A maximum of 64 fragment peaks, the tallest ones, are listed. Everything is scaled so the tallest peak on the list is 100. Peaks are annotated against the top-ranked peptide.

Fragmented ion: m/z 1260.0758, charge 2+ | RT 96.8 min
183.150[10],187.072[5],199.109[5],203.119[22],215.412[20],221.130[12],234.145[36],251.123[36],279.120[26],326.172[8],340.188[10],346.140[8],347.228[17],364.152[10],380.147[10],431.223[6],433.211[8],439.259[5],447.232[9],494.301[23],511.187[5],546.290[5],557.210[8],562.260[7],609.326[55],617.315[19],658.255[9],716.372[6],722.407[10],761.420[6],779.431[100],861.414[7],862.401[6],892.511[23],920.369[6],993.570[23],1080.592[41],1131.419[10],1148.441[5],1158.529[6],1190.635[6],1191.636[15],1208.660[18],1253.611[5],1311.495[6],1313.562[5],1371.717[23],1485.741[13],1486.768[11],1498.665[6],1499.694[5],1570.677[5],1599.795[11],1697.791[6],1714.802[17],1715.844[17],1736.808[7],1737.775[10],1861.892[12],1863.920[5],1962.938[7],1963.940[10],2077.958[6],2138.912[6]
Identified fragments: y2+ at 234.145, y3+ at 347.228, y4+ at 494.301, y5+ at 609.326, y6+ at 722.407, y7+ at 779.431, y8+ at 892.511, y9+ at 993.570, y10+ at 1080.592, y11+ at 1208.660, y12+ at 1371.717, y13+ at 1485.741, y14+ at 1599.795, y15+ at 1714.802, y16+ at 1861.892, y17+ at 1962.938, y18+ at 2077.958, b2+ at 279.120, b4+ at 557.210, b5+ at 658.255, b9+ at 1148.441, b10+ at 1311.495, y7-H2O+ at 761.420, y11-H2O+ at 1190.635, y11-NH3+ at 1191.636, y15-NH3+ at 1697.791, b9-NH3+ at 1131.419, a2+ at 251.123, internal DTF-H2O at 346.140, internal DTF at 364.152, internal YDT at 380.147, internal GIDF at 433.211, internal MYDT at 511.187, y17+ iso1 at 1963.940
What it could be: {"FMYDTFDNNYQSTIGIDFLSK": 0.99}
Modifications: none
Elemental formula: C115H163N25O37S
Theoretical neutral mass: 2518.1362 Da
Error: +0.3 ppm
Cleavages seen: 18 of 20
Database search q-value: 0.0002
Source protein: Ras-related protein Rab-6 (PF3D7_1144900, Q8IHR8)
Residues: 31-51
Taxon: Plasmodium falciparum
Order not fixed by the main ion series: F1-M2, S20-K21

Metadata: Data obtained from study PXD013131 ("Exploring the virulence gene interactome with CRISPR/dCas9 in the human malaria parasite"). Organism of origin: Plasmodium falciparum 3D7. Sample details: strain: 3D7. The enzyme used for digestion was trypsin. Data were collected with HCD fragmentation on Q Exactive HF-X.